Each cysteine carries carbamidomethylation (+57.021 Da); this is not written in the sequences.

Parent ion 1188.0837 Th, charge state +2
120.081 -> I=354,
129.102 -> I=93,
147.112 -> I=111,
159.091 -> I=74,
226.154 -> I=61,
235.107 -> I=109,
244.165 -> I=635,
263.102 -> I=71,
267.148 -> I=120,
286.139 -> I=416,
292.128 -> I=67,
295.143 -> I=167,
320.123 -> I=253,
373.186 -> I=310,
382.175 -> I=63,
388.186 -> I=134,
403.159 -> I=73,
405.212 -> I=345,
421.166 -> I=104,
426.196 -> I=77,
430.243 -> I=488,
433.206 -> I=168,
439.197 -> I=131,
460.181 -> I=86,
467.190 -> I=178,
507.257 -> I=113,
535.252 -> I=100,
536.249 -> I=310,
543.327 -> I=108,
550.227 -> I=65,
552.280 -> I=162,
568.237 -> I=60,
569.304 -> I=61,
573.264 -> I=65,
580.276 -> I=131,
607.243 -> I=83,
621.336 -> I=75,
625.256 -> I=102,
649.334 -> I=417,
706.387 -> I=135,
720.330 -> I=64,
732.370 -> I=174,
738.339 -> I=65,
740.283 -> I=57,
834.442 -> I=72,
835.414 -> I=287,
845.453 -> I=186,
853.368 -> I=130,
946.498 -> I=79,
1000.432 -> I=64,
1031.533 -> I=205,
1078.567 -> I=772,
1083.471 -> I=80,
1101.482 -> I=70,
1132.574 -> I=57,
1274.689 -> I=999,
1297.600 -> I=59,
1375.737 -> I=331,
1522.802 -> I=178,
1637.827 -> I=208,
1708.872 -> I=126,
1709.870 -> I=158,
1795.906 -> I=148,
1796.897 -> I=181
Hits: {"IGDFFSADFTPVPFQYIWPK": "high, 90%"}
Chemical formula: C119H159N23O29; Monoisotopic mass: 2374.1674 Da; Matched intensity: 85%; Bond coverage: 15 of 19; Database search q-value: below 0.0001; From protein: Uncharacterized protein LOC116294985 (LOC116294985, A0A6P8I0Y9); Protein positions: 176-195; Stretches of unproven order: I1-D3, P11-V12, P13-F14
Annotation: y1+ = 147.112, y2+ = 244.165, y3+ = 430.243, y4+ = 543.327, y5+ = 706.387, y6+ = 834.442, y8+ = 1078.567, y10+ = 1274.689, y11+ = 1375.737, y12+ = 1522.802, y13+ = 1637.827, y14+ = 1708.872, y15+ = 1795.906, b3+ = 286.139, b4+ = 433.206, b5+ = 580.276, b7+ = 738.339, b8+ = 853.368, b9+ = 1000.432, b10+ = 1101.482, b12+ = 1297.600, y1-H2O+ = 129.102, y2-H2O+ = 226.154, b7-H2O+ = 720.330, b10-H2O+ = 1083.471, a4+ = 405.212, a5+ = 552.280, internal FS = 235.107, internal DF = 263.102, internal FF-CO = 267.148, internal QY = 292.128, internal FF = 295.143, internal GDF = 320.123, internal PFQ = 373.186, internal FFS = 382.175, internal FQY = 439.197, internal GDFF = 467.190, internal PFQY = 536.249, internal PVPFQ = 569.304, internal PFQYI = 649.334, internal PVPFQY = 732.370, internal PFQYIW = 835.414, immonium F = 120.081, immonium W = 159.091, y14+ M+1 = 1709.870, y15+ M+1 = 1796.897

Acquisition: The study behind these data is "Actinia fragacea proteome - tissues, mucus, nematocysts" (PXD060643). Origin (species): Actinia fragacea. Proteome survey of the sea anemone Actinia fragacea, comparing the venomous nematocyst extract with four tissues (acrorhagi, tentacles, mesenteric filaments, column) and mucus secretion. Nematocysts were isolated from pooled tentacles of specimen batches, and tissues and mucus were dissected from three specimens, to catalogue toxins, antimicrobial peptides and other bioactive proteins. The sample: material: nematocysts; extract: SDT buffer protein extract, trypsin digest. The protein sample was treated with trypsin for digestion. MS instrument: Q Exactive HF.